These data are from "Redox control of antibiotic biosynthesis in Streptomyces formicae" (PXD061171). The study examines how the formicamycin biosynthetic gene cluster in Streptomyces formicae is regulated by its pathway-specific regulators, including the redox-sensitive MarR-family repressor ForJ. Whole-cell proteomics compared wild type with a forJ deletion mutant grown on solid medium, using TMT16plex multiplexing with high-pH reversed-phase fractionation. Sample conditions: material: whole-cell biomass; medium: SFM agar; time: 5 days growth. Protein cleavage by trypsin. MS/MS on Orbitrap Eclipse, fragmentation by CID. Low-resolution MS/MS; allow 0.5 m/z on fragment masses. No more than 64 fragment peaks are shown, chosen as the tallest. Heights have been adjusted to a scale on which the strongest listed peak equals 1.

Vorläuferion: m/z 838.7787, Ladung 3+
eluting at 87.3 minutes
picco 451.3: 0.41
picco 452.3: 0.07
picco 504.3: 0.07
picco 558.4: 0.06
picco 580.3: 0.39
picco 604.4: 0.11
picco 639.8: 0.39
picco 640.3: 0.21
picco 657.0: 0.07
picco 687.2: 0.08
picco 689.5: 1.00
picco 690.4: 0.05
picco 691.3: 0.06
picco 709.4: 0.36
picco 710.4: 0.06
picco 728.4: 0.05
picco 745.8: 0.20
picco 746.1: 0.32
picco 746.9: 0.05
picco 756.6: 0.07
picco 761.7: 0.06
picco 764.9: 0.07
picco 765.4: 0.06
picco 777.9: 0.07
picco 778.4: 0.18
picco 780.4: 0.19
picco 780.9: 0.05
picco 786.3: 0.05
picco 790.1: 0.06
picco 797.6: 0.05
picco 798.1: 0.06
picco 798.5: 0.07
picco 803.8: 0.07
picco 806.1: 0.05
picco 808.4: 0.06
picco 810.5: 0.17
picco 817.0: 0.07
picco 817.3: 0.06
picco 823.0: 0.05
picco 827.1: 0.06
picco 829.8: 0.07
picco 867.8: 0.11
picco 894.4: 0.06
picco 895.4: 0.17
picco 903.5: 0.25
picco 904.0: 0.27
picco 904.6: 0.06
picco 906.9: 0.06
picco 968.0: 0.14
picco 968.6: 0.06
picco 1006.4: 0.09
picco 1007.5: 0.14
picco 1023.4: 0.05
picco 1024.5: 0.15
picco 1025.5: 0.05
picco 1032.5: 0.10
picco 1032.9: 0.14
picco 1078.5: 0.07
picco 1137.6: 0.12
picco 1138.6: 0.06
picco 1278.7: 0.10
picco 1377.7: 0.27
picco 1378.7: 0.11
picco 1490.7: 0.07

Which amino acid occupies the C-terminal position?
It is lysine (K).

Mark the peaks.
  451.3 y1
  580.3 y2
  709.4 y3
  895.4 y5
  1024.5 y6
  1137.6 y7
  1007.5 b6
  1078.5 b7
  604.4 b8 2+
  1278.7 b9
  639.8 b9 2+
  1377.7 b10
  689.5 b10 2+
  746.1 b11 2+
  810.5 b12 2+
  903.5 b14 2+
  968.0 b15 2+
  1032.9 b16 2+
  691.3 y3-H2O
  1006.4 y6-H2O
  780.4 y4 or b4
  867.8 y13 2+ or b13 2+
  452.3 y1 isotope
  710.4 y3 isotope
  1025.5 y6 isotope
  1138.6 y7 isotope
  1378.7 b10 isotope

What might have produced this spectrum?
[TMTpro]-LSM[Oxidation]QQVAEAVIEDAEEK[TMTpro]
P(correct): 99%